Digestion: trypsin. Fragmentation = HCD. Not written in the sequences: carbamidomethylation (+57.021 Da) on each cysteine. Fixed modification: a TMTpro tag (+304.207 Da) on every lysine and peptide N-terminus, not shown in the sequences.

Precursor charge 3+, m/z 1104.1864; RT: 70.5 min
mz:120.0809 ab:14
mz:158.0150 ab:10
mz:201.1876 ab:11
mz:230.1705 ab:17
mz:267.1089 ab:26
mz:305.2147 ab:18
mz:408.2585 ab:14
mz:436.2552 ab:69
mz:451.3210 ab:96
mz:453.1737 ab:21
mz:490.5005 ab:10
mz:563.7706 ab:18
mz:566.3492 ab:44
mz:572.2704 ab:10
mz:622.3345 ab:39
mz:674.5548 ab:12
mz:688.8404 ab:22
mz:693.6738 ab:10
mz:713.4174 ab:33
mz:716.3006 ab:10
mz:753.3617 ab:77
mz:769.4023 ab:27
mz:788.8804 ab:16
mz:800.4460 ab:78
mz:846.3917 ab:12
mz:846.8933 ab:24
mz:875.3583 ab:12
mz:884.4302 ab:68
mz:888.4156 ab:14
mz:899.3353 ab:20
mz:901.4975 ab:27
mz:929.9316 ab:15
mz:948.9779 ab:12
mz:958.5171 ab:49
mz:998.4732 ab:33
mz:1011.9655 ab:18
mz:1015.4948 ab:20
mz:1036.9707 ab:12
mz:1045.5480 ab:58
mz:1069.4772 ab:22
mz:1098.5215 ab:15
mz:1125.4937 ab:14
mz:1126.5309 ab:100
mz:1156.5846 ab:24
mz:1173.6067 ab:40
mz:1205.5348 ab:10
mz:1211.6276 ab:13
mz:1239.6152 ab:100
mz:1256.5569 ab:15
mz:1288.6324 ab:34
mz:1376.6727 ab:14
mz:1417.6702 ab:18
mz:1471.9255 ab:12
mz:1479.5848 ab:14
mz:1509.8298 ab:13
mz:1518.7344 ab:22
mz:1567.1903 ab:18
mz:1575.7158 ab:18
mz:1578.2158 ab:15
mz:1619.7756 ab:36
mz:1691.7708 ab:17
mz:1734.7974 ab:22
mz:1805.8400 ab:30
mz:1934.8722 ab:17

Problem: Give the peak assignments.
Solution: 120.0809 F immonium; 267.1089 internal HE; 305.2147 tag ion; 408.2585 a1; 436.2552 b1; 451.3210 y1; 453.1737 internal HEAD; 566.3492 y2; 622.3345 b2; 688.8404 b8++; 713.4174 y3; 753.3617 b9++; 769.4023 b3; 788.8804 b10++; 800.4460 y4; 846.3917 b11++; 846.8933 b11++ isotope; 884.4302 b4; 901.4975 y5; 958.5171 y6; 998.4732 b5; 1011.9655 b14++; 1045.5480 y7; 1069.4772 b15++; 1098.5215 parent-NH3+++; 1126.5309 b6; 1156.5846 y8-NH3; 1173.6067 y8; 1205.5348 b18++; 1211.6276 a7; 1239.6152 b7; 1288.6324 y9; 1376.6727 b8; 1417.6702 y10; 1518.7344 y11; 1619.7756 y12; 1691.7708 b11; 1734.7974 y13; 1805.8400 y14; 1934.8722 y15

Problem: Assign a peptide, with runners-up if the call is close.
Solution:
  MWFDNQIHEADTTEDQSGTSFDK 99%

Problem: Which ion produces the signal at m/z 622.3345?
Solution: m/z 622.3345 corresponds to b2, i.e. the first 2 residues (MW), charge 1+.